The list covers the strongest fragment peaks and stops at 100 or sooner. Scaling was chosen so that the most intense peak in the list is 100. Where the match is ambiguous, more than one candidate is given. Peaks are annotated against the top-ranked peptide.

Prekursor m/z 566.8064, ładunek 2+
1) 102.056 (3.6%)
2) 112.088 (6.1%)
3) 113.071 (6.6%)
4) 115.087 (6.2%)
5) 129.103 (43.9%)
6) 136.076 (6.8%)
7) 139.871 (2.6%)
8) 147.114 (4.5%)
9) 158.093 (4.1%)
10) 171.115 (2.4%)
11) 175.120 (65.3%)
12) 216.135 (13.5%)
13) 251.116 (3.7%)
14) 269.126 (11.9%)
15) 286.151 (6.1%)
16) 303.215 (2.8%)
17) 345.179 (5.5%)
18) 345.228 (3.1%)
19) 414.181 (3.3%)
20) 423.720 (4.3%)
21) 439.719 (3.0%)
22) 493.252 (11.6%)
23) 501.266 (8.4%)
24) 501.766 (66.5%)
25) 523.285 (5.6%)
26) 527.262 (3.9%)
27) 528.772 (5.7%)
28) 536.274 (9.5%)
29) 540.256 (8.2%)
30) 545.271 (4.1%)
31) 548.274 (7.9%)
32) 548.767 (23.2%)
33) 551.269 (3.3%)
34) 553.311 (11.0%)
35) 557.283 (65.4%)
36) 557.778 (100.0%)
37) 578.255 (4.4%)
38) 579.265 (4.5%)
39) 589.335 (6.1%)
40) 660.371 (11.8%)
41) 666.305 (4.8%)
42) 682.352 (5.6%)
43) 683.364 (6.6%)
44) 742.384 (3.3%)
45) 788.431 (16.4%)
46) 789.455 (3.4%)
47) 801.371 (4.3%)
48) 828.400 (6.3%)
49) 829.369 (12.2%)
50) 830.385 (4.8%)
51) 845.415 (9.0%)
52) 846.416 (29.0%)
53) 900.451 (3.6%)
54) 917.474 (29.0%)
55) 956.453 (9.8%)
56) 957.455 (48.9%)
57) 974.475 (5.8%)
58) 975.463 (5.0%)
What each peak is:
102.056: imm. E
112.088: imm. R-NH3
158.093: y1-NH3
175.120: y1
216.135: b2
345.179: b3
523.285: y9++
589.335: y5
660.371: y6
788.431: y7
900.451: y8-NH3
917.474: y8
First choice: SKEQAESVVR (0.99)
Elemental formula: C46H81N15O18 | Theoretical neutral mass: 1131.5884 Da | Mass error: +8.7 ppm | From protein: Peptidase M42, domain 2 (DEACI_2552, A0A8S0WGH0) | Location: 136-145 | Taxon: Acididesulfobacillus acetoxydans | Precursor neutral mass: 1131.598 Da | Stretches of unproven order: E6-V9
Probable co-eluting peptide: ERYESYKR (2+, m/z 565.79): b2 286.151, y2 303.215, y4 553.311, y5 682.352, y6 845.415, b7 956.453

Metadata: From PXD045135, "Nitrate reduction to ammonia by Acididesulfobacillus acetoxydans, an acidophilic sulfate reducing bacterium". Organism(s): Acididesulfobacillus acetoxydans. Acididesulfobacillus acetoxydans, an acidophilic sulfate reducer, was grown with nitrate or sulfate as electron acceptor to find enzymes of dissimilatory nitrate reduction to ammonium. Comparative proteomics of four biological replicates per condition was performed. Recorded for this sample: strain: DSM 29876; material: cells; medium: anoxic basal medium with glycerol and yeast extract; time: mid-exponential phase; treatment: nitrate as electron acceptor (20 mM nitrate). Digestion of the proteins employed trypsin. Instrument: Orbitrap Exploris 480 (fragmentation by HCD).